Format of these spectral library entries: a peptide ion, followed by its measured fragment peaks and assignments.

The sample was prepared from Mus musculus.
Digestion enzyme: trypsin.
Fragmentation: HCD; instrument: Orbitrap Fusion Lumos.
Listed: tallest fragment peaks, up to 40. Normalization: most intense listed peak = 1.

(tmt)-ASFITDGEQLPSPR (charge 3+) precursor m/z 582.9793
```
[175.119, 0.064] [y1]
[178.200, 0.062]
[187.071, 0.086] [int GE]
[212.139, 0.044]
[217.082, 0.064] [int TD]
[228.632, 0.075] [y4^2]
[230.170, 0.057] [whole tag]
[240.098, 0.041]
[255.145, 0.233] [y2-NH3]
[272.172, 0.128] [y2]
[274.103, 0.053] [int TDG]
[301.207, 0.097] [b1]
[302.098, 0.040] [int DGE]
[359.204, 0.094] [y3]
[366.218, 0.053]
[375.223, 0.053]
[388.239, 0.280] [b2]
[426.246, 0.043]
[438.246, 0.097] [y4-H2O]
[439.230, 0.077] [y4-NH3]
[456.257, 1.000] [y4]
[507.313, 0.274] [a3]
[517.297, 0.083] [b3-H2O]
[535.308, 0.923] [b3]
[569.340, 0.242] [y5]
[620.397, 0.144] [a4]
[648.392, 0.542] [b4]
[680.372, 0.075] [y6-NH3]
[697.399, 0.234] [y6]
[731.429, 0.069] [b5-H2O]
[749.439, 0.156] [b5]
[826.442, 0.059] [y7]
[864.466, 0.281] [b6]
[883.463, 0.209] [y8]
[921.487, 0.234] [b7]
[998.489, 0.139] [y9]
[1022.535, 0.076] [a8]
[1050.530, 0.193] [b8]
[1099.537, 0.098] [y10]
[1178.587, 0.068] [b9]
```
Assignment confidence: 99%

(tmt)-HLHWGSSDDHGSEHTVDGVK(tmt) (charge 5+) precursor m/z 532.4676
```
[159.092, 0.502] [imm(W)]
[173.128, 0.109]
[178.204, 0.182]
[230.170, 0.349] [whole tag]
[295.192, 0.573]
[309.190, 0.225] [b3^2]
[339.234, 0.109] [a1]
[367.229, 0.666] [b1]
[376.276, 0.968] [y1]
[388.232, 0.072]
[402.230, 0.085] [b4^2]
[411.163, 0.091] [int HGSE]
[430.740, 0.153] [b5^2]
[446.959, 0.099]
[452.318, 0.106] [a2]
[453.958, 0.064]
[475.344, 0.119] [y2]
[480.313, 0.782] [b2]
[486.896, 0.066] [b11^3]
[500.803, 0.107]
[516.241, 0.073]
[552.917, 0.103]
[558.920, 0.188] [b13^3]
[575.286, 0.152] [b8^2]
[589.377, 0.161] [a3]
[595.275, 0.090]
[617.372, 0.570] [b3]
[620.330, 0.063] [y10-H2O^2]
[629.382, 0.071] [y4-H2O]
[632.620, 0.088]
[632.799, 0.313] [b9^2]
[647.392, 1.000] [y4]
[746.461, 0.215] [y5]
[764.349, 0.081] [b12-H2O^2]
[785.285, 0.080]
[828.870, 0.073] [b13-H2O^2]
[837.876, 0.134] [b13^2]
[847.507, 0.099] [y6]
[872.301, 0.079]
[1058.379, 0.072]
```
Assignment confidence: 99%

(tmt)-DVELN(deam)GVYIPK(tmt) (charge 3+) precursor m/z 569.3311
```
[136.076, 0.322] [imm(Y)]
[178.198, 0.015]
[178.205, 0.045]
[226.119, 0.013]
[230.170, 0.131] [whole tag]
[237.168, 0.136] [y2^2]
[249.160, 0.047]
[316.200, 0.013]
[343.254, 0.012]
[345.197, 0.060] [b1]
[376.276, 0.225] [y1]
[416.271, 0.026] [a2]
[442.323, 0.012]
[444.266, 0.076] [b2]
[472.326, 0.024]
[473.329, 1.000] [y2]
[505.318, 0.015]
[545.314, 0.031] [a3]
[571.366, 0.025]
[573.309, 0.274] [b3]
[586.413, 0.048] [y3]
[658.398, 0.038] [a4]
[668.382, 0.013] [b4-H2O]
[686.393, 0.202] [b4]
[700.408, 0.067]
[704.403, 0.012]
[749.477, 0.038] [y4]
[771.445, 0.049]
[780.380, 0.013]
[801.420, 0.213] [b5]
[830.446, 0.068] [a6]
[840.430, 0.013] [b6-H2O]
[857.440, 0.012]
[858.441, 0.624] [b6]
[911.504, 0.023]
[929.514, 0.146] [a7]
[939.500, 0.028] [b7-H2O]
[957.509, 0.353] [b7]
[1092.578, 0.058] [a8]
[1120.573, 0.103] [b8]
```
Assignment confidence: 99%

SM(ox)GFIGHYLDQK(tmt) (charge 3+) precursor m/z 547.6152
```
[120.081, 0.135] [imm(F)]
[136.039, 0.220]
[136.076, 0.361] [imm(Y)]
[137.047, 0.095]
[143.081, 0.200]
[154.050, 0.658]
[167.093, 0.151] [int GH-CO]
[171.076, 0.371] [b2-CH4SO]
[177.102, 0.103]
[178.205, 0.080]
[195.088, 0.328] [int GH]
[200.038, 0.137]
[228.098, 0.085] [b3-CH4SO]
[230.170, 0.343] [whole tag]
[235.075, 0.211] [b2]
[249.160, 0.076]
[273.135, 0.131] [int HY-CO]
[292.096, 0.101] [b3]
[301.130, 0.126] [int HY]
[308.172, 0.159] [int IGH]
[327.672, 0.080]
[341.669, 0.104]
[358.151, 0.199] [int GHY]
[376.276, 0.449] [y1]
[484.267, 0.257]
[487.308, 0.320] [y2-NH3]
[504.335, 0.906] [y2]
[512.262, 0.175]
[516.788, 0.149] [y6^2]
[527.262, 0.098]
[527.780, 0.089]
[545.299, 0.087] [y7^2]
[619.361, 0.916] [y3]
[647.330, 0.137]
[675.325, 0.145]
[703.886, 0.089] [y10^2]
[732.445, 1.000] [y4]
[895.508, 0.924] [y5]
[1032.567, 0.076] [y6]
[1089.588, 0.164] [y7]
```
Assignment confidence: 99%